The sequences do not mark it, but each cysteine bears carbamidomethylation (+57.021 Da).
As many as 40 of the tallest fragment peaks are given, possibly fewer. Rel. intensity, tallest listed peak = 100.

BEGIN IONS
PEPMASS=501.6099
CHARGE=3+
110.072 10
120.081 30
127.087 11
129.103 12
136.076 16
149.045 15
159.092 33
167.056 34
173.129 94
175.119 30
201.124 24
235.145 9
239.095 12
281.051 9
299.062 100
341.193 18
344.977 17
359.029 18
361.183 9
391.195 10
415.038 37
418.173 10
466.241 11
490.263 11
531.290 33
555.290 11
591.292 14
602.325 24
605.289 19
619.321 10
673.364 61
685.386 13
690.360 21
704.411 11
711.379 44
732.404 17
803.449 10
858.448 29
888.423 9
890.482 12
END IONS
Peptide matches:
1) VSLIAGVSK[Carbamyl]DVTDR, 35%
What each peak is:
175.119  y1
602.325  y11^2
605.289  y5
490.263  y4
391.195  y3

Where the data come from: The sample analysed here came from Enterobacter cloacae. Sample conditions: strain: ATCC 23355; material: cell lysate; extract: streptavidin enrichment of click-labelled proteins. Proteolysis: trypsin. Note that the instrument was Q Exactive Plus. Fragment m/z values are singly charged equivalents where a charge could be assigned, and as recorded otherwise.